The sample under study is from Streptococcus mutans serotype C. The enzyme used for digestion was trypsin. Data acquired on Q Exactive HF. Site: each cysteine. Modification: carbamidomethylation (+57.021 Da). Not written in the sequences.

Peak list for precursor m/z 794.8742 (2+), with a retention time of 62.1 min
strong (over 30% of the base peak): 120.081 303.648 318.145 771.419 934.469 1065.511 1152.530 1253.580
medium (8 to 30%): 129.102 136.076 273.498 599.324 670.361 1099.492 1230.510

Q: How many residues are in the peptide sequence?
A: A total of 14 residues.

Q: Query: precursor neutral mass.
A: 1587.734 Da = 2 × (m/z − 1.00728).

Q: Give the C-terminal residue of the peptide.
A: Arginine, i.e. R.

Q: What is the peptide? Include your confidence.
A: STFTSMYTAVTSHR
P(correct): 99%

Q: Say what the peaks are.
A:
m/z 934.469: y8
m/z 120.081: imm F
m/z 1152.530: y10
m/z 1065.511: y9
m/z 318.145: b3-H2O
m/z 1253.580: y11
m/z 136.076: imm Y
m/z 599.324: y5
m/z 670.361: y6

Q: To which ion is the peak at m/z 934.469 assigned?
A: Assignment for m/z 934.469: y8, i.e. the last 8 residues (YTAVTSHR), charge 1+.

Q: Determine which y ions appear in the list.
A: y5, y6, y8, y9, y10 and y11.

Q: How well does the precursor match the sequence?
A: -0.8 ppm, based on a calculated m/z of 794.8748.